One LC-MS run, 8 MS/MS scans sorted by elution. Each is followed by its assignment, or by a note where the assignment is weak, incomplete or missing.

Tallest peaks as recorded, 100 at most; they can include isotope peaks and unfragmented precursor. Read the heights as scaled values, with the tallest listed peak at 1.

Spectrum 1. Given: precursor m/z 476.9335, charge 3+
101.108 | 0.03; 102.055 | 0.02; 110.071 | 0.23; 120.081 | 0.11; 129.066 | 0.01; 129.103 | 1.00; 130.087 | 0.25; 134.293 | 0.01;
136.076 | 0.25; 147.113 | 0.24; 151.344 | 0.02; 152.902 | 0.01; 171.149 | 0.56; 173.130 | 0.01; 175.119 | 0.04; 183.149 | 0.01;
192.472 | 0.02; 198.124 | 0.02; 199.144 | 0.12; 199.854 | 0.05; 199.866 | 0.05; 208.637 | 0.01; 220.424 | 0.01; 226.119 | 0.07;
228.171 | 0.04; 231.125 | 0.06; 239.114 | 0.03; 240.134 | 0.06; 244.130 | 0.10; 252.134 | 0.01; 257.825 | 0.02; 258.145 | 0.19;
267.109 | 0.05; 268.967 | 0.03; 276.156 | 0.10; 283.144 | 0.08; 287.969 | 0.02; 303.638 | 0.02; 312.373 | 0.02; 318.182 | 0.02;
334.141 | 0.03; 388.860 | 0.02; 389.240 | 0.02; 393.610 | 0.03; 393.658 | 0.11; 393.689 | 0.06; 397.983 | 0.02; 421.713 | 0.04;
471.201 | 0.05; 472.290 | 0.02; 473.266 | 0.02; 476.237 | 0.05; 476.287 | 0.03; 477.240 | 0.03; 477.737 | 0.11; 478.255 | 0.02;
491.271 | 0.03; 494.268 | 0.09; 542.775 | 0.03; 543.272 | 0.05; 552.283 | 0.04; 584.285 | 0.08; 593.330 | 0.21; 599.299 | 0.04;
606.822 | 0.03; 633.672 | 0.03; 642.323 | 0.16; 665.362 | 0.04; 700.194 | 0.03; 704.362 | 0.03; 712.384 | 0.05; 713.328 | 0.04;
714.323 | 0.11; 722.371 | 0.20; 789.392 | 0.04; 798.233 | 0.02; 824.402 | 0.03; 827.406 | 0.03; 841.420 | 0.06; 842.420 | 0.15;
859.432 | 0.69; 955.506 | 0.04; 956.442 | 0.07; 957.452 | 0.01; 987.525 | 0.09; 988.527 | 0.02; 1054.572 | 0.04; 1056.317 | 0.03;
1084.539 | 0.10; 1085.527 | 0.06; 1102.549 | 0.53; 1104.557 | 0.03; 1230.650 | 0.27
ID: VVKN(deam)KHEGFIEK - 0.98
Modifications: deamidation on N4; Mass error: +1.0 ppm; Share of listed intensity explained: 69%
Annotated peaks:
* 101.108 = imm. K
* 102.055 = imm. E
* 110.071 = imm. H
* 120.081 = imm. F
* 129.103 = y1-H2O
* 130.087 = y1-NH3
* 147.113 = y1
* 171.149 = a2
* 199.144 = b2
* 228.171 = int(VK)
* 239.114 = int(HE-CO)
* 244.130 = int(KN(deam))
* 258.145 = y2-H2O
* 267.109 = int(HE)
* 276.156 = y2
* 318.182 = int(GFI)
* 334.141 = int(EGF)
* 389.240 = y3
* 471.201 = int(HEGF)
* 494.268 = y8++
* 542.775 = y9-H2O++
* 543.272 = y9-NH3++
* 593.330 = y5
* 606.822 = y10-H2O++
* 665.362 = y11++
* 704.362 = y6-H2O
* 722.371 = y6
* 841.420 = y7-H2O
* 859.432 = y7
* 987.525 = y8
* 988.527 = y8 M+1
* 1084.539 = y9-H2O
* 1085.527 = y9-NH3
* 1102.549 = y9
* 1230.650 = y10

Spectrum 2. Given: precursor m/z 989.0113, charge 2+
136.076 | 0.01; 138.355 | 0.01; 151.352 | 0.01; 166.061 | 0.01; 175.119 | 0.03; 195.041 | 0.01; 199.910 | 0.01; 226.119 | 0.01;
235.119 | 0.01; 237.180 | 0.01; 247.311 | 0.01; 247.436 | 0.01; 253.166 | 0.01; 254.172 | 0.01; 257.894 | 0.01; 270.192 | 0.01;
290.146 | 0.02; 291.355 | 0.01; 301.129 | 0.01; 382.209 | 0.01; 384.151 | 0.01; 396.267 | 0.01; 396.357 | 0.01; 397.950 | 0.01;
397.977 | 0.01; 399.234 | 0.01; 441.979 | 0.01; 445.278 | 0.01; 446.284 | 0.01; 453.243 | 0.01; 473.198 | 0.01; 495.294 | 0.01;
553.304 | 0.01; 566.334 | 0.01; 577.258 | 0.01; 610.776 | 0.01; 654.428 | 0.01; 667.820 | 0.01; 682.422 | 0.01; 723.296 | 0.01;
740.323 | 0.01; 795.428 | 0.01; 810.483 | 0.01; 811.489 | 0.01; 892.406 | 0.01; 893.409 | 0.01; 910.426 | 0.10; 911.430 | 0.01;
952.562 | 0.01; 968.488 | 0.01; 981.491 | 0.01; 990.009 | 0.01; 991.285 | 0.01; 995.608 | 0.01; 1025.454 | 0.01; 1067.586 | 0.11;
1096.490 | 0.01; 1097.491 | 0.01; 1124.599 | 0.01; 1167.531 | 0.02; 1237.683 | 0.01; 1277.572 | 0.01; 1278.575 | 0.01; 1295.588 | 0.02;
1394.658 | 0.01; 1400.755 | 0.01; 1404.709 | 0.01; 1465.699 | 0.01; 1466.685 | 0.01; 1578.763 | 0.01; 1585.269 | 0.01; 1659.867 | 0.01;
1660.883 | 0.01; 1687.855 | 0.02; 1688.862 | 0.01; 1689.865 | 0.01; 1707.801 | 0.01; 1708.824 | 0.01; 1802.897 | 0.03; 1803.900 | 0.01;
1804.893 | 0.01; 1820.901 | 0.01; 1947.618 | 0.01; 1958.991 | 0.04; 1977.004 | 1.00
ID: IRELAVQAAN(deam)GIYSAEDR - 0.65; else LRELAVQAAN(deam)GIYSAEDR - 0.20
The I/L forms fit the peaks equally well.
Annotated peaks (best match):
* 136.076 = imm. Y
* 175.119 = y1
* 253.166 = b2-NH3
* 254.172 = b2-NH3 M+1
* 270.192 = b2
* 290.146 = y2
* 382.209 = b3-NH3
* 399.234 = b3
* 473.198 = y4-NH3
* 495.294 = b4-NH3
* 566.334 = b5-NH3
* 577.258 = y5
* 654.428 = a6
* 682.422 = b6
* 723.296 = y6-NH3
* 740.323 = y6
* 810.483 = b7
* 811.489 = b7 M+1
* 910.426 = y8
* 911.430 = y8 M+1
* 952.562 = b9
* 1025.454 = y9
* 1067.586 = b10
* 1096.490 = y10
* 1097.491 = y10 M+1
* 1124.599 = b11
* 1167.531 = y11
* 1237.683 = b12
* 1277.572 = y12-H2O
* 1278.575 = y12-H2O M+1
* 1295.588 = y12
* 1394.658 = y13
* 1400.755 = b13
* 1465.699 = y14
* 1659.867 = a16
* 1660.883 = a16 M+1
* 1687.855 = b16
* 1688.862 = b16 M+1
* 1689.865 = b16 M+2
* 1802.897 = b17
* 1803.900 = b17 M+1
* 1804.893 = b17 M+2
* 1977.004 = p

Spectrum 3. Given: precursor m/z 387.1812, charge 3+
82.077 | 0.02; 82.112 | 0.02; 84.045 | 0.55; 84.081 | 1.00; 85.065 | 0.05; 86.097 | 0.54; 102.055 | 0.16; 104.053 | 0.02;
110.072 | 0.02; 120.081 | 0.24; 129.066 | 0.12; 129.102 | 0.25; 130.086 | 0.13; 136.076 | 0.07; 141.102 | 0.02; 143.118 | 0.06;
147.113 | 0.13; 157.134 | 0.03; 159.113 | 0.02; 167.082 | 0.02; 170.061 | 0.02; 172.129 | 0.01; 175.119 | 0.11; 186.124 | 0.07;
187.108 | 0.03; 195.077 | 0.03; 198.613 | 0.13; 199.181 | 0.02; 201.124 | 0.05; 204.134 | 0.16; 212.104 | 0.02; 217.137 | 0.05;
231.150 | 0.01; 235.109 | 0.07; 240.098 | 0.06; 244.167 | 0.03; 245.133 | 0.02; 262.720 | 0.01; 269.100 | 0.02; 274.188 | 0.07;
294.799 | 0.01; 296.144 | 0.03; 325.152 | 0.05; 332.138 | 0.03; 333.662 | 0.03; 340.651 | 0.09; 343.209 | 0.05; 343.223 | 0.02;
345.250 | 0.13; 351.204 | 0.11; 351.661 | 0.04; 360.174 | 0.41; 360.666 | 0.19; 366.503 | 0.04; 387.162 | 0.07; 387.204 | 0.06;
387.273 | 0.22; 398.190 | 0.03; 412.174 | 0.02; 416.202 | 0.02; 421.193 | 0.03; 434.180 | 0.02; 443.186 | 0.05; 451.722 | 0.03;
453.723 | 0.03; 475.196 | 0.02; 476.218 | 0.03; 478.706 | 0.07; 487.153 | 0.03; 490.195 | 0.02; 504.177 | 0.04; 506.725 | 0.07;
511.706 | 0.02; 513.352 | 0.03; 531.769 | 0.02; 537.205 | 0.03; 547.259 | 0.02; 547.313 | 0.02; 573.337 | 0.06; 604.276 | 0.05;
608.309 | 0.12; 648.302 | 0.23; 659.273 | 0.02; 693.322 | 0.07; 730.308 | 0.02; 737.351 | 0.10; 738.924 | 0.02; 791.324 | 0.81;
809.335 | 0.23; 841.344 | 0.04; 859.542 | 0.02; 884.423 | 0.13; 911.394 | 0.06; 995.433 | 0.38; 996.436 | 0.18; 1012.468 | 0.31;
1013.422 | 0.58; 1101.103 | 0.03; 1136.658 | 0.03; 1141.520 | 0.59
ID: EQATLIDFGK, carrying a calcium ion in place of two protons (+37.947 Da) at an undetermined site - 0.90
From protein: Flagellar filament outer layer protein (flaA, P21983)
Annotated peaks:
* 84.045 = imm. E-H2O
* 84.081 = imm. K-NH3
* 86.097 = imm. L/I
* 102.055 = a1
* 120.081 = imm. F
* 129.102 = y1-H2O
* 130.086 = y1-NH3
* 147.113 = y1
* 186.124 = y2-H2O
* 187.108 = y2-NH3
* 204.134 = y2
* 240.098 = b2-H2O
* 351.204 = y3
* 416.202 = y7++
* 451.722 = y8++
* 487.153 = y4-NH3
* 504.177 = y4
* 791.324 = b7-H2O
* 809.335 = b7
* 884.423 = y8-H2O
* 1013.422 = b9

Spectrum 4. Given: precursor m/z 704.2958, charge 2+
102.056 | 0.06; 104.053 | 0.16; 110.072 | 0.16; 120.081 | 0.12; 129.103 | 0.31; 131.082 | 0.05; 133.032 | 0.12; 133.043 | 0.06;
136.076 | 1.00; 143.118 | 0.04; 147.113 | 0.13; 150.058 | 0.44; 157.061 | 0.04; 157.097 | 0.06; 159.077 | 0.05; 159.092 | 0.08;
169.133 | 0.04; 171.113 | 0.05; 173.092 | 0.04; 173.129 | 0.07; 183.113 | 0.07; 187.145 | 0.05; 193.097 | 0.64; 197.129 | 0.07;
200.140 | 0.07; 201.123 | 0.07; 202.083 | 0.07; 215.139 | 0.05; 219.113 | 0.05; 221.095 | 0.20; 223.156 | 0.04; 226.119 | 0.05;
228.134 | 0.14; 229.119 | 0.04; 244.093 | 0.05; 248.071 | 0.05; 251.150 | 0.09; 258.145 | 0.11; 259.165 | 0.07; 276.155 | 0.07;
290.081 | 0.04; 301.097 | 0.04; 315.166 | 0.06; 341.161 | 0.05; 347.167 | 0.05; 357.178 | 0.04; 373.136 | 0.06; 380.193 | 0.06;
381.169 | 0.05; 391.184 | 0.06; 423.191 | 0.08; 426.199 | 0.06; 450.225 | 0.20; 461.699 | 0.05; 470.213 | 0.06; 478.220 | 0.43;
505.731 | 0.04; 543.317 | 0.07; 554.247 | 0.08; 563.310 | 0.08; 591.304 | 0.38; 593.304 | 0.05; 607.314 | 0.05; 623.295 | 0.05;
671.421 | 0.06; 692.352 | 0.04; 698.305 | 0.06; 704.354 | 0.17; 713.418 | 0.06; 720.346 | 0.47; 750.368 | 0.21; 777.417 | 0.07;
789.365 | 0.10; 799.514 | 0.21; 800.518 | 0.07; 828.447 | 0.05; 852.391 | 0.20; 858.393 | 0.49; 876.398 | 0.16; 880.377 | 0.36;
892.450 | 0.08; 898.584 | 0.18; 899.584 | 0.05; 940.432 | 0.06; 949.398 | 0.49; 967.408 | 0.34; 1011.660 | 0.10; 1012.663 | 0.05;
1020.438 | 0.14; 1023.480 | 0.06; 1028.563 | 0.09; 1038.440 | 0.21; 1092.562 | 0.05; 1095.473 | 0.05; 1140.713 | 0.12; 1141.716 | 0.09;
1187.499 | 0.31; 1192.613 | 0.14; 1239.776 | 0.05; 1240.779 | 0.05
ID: GYPGWHIEC(cam)SAM - 0.55
Annotated peaks:
* 102.056 = imm. E
* 104.053 = imm. M
* 110.072 = imm. H
* 133.043 = imm. C(cam)
* 136.076 = imm. Y
* 150.058 = y1
* 159.092 = imm. W
* 193.097 = a2
* 221.095 = b2
* 341.161 = int(PGW)
* 380.193 = int(HIE)
* 381.169 = int(GWH)
* 478.220 = int(PGWH)
* 591.304 = int(PGWHI)
* 698.305 = b6
* 720.346 = int(PGWHIE)
* 940.432 = b8
* 1187.499 = b10

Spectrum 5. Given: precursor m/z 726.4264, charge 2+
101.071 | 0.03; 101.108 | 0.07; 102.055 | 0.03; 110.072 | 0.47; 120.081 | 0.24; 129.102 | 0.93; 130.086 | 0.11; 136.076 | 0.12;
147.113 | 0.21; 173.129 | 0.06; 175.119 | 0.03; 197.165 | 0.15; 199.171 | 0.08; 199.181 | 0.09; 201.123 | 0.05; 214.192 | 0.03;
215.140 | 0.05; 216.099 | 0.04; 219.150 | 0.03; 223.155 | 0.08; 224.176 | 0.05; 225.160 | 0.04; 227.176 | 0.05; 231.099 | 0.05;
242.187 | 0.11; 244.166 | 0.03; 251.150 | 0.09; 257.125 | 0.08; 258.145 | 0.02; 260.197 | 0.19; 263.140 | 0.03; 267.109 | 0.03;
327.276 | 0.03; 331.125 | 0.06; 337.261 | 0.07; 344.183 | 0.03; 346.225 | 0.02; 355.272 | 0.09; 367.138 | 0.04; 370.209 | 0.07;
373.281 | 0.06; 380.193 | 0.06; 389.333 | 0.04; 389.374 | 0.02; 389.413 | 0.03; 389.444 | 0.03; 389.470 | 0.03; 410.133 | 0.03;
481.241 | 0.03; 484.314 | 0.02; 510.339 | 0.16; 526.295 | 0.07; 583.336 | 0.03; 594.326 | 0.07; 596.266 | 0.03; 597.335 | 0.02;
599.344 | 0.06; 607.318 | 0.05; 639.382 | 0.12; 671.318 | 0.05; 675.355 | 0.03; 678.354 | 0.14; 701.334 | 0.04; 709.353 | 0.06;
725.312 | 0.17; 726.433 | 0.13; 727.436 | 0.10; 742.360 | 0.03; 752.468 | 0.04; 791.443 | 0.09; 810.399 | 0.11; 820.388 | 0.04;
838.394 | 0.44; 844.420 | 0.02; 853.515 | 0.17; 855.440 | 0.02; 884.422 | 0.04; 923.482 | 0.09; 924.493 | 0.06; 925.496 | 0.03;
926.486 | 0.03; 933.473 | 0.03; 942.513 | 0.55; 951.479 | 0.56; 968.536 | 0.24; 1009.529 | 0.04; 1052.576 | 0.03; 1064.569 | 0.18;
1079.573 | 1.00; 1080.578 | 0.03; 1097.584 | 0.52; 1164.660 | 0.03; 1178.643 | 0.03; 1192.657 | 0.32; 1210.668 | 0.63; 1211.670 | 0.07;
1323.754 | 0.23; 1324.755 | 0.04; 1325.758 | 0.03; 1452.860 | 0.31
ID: KLIEDTLEHILK - 0.99
Modifications: none; Mass error: -0.9 ppm; Share of listed intensity explained: 62%; From protein: Arginine deiminase (arcA, A0AAE6IX00)
Annotated peaks:
* 101.108 = a1
* 102.055 = imm. E
* 110.072 = imm. H
* 129.102 = y1-H2O
* 130.086 = y1-NH3
* 147.113 = y1
* 199.181 = int(LI-CO)
* 214.192 = a2
* 215.140 = int(TL)
* 223.155 = int(HI-CO)
* 224.176 = b2-H2O
* 225.160 = b2-NH3
* 227.176 = int(LI)
* 242.187 = b2
* 251.150 = int(HI)
* 260.197 = y2
* 267.109 = int(EH)
* 327.276 = a3
* 337.261 = b3-H2O
* 344.183 = int(TLE)
* 355.272 = b3
* 373.281 = y3
* 380.193 = int(LEH)
* 481.241 = int(TLEH)
* 484.314 = b4
* 510.339 = y4
* 599.344 = b5
* 639.382 = y5
* 726.433 = p++
* 752.468 = y6
* 853.515 = y7
* 942.513 = b8
* 968.536 = y8
* 1079.573 = b9
* 1080.578 = b9 M+1
* 1097.584 = y9
* 1164.660 = a10
* 1192.657 = b10
* 1210.668 = y10
* 1211.670 = y10 M+1
* 1323.754 = y11
* 1324.755 = y11 M+1
* 1325.758 = y11 M+2

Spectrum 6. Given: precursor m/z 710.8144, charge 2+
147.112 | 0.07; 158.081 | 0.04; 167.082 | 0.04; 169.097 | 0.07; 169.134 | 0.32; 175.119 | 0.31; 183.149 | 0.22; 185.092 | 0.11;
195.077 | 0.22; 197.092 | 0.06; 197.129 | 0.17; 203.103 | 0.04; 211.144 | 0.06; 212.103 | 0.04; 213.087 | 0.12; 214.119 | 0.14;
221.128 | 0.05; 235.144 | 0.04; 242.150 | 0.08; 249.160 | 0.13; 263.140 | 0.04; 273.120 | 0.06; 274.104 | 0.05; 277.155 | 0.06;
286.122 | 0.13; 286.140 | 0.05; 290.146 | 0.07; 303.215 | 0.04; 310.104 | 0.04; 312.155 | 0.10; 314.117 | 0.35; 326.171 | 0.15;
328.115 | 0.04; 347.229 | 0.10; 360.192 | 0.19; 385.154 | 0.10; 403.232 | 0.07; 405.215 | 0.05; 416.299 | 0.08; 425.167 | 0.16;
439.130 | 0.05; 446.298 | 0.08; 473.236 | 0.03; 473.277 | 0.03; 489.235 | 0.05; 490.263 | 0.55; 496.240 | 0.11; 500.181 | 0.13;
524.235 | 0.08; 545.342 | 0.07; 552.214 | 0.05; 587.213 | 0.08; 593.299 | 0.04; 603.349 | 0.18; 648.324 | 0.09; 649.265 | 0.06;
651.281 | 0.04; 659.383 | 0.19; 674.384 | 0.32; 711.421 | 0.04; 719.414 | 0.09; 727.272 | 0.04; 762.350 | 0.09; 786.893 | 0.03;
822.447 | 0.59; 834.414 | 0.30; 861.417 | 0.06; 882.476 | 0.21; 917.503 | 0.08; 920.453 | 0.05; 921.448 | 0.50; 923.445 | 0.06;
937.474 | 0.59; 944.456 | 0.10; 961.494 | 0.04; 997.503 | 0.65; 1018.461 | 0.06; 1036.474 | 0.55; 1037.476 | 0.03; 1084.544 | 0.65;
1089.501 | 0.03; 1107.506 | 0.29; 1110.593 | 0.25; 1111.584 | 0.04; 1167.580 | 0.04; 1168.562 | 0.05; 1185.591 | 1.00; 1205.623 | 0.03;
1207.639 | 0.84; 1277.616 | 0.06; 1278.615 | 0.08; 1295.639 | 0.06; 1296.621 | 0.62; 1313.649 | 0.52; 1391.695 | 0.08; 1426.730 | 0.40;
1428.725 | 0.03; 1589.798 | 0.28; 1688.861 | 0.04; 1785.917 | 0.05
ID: C(pyrocam)AVADSC(cam)AISLDR - 0.90
Modifications: cyclised carbamidomethylation on C1 and carbamidomethylation on C7; Mass error: +1.4 ppm; Share of listed intensity explained: 28%; From protein: Putative peptidase (ygeY, A0A0B7GUD4)
Annotated peaks:
* 175.119 = y1
* 242.150 = int(AVA)
* 273.120 = y2-NH3
* 274.104 = int(ADS)
* 286.122 = a3
* 286.140 = int(VAD)
* 290.146 = y2
* 314.117 = b3
* 385.154 = b4
* 403.232 = y3
* 473.236 = y4-NH3
* 490.263 = y4
* 500.181 = b5
* 587.213 = b6
* 603.349 = y5
* 674.384 = y6
* 834.414 = y7
* 921.448 = y8
* 1018.461 = y9-H2O
* 1036.474 = y9
* 1037.476 = y9 M+1
* 1089.501 = y10-H2O
* 1107.506 = y10
* 1277.616 = y12
* 1278.615 = y12 M+1

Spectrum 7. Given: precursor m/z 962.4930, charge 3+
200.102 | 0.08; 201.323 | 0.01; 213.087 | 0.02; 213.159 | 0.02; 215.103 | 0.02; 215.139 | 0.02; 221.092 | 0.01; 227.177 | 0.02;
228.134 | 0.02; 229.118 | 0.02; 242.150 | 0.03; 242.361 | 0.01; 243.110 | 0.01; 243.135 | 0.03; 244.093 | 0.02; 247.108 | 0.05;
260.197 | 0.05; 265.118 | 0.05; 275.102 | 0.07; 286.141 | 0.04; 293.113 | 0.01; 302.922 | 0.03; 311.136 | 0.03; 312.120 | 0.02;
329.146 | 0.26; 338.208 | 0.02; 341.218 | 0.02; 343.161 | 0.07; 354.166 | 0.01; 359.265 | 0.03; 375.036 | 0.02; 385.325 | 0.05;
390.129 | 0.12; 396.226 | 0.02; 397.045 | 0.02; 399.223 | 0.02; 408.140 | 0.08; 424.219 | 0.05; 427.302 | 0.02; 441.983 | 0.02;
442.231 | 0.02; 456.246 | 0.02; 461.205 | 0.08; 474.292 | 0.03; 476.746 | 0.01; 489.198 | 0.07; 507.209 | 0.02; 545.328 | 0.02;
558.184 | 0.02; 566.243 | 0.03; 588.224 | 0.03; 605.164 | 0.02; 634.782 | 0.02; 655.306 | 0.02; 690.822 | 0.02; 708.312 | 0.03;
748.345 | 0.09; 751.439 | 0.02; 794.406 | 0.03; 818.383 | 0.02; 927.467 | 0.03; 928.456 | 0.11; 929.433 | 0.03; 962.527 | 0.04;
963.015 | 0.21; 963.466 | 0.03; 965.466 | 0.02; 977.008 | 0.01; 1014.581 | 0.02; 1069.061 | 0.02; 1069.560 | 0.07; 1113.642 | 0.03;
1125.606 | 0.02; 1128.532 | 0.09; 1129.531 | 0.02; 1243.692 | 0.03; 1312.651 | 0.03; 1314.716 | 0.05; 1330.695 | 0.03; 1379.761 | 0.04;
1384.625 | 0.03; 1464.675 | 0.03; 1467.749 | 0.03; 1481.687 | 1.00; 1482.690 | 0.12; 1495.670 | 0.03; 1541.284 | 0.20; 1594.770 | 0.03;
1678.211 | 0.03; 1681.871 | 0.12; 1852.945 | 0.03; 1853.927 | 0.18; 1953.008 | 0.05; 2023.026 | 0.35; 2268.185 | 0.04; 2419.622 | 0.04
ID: EYDVQLIAVGN(deam)GTGSHEVQEIVADVIK at M+1 - 0.90
Modifications: deamidation on N11; Share of listed intensity explained: 31%; From protein: RNA-binding transcriptional accessory protein (FUT82_00330, A0A0B7GXM5)
Annotated peaks:
* 228.134 = int(AVG)
* 260.197 = y2
* 265.118 = a2
* 275.102 = b2-H2O
* 286.141 = int(VAD)
* 293.113 = b2
* 329.146 = int(VGN(deam)G)
* 341.218 = int(VQL)
* 343.161 = int(DVQ)
* 359.265 = y3
* 390.129 = b3-H2O
* 399.223 = int(IVAD)
* 408.140 = b3
* 456.246 = int(DVQL)
* 474.292 = y4
* 489.198 = b4-H2O
* 507.209 = b4
* 545.328 = y5
* 748.345 = b6
* 927.467 = y18++
* 977.008 = y19++
* 1014.581 = y9
* 1069.061 = y21++
* 1069.560 = y21++ M+1
* 1113.642 = y10
* 1125.606 = y22++
* 1379.761 = y12
* 1681.871 = y16
* 1853.927 = y18
* 1953.008 = y19

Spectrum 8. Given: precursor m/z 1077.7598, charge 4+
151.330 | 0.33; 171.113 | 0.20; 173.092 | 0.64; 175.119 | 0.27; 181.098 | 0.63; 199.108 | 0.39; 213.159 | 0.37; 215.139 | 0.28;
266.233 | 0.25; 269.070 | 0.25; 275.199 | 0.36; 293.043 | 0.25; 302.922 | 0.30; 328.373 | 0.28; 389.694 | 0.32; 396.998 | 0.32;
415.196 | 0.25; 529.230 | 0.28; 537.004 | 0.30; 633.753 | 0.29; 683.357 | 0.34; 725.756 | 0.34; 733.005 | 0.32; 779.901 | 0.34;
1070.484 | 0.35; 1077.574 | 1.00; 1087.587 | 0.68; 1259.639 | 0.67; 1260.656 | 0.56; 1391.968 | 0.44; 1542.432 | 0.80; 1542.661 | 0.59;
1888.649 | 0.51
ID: TAVGTSIPTIFC(cam)DEDDVVGEHAASFEAIDGDKLYYLMTR at M+1 - 0.60
Annotated peaks:
* 173.092 = b2
* 175.119 = y1
* 415.196 = y6-NH3++
* 683.357 = y5
* 779.901 = y13++
* 1087.587 = y8
* 1259.639 = y10

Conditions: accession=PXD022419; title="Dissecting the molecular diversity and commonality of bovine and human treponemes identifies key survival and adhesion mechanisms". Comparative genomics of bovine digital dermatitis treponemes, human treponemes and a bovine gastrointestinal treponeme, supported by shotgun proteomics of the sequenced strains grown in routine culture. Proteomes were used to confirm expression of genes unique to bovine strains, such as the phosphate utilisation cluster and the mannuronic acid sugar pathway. Sample conditions: organism: Treponema phagedenis; material: cell pellet. Proteolysis: trypsin. Spectra from Q Exactive.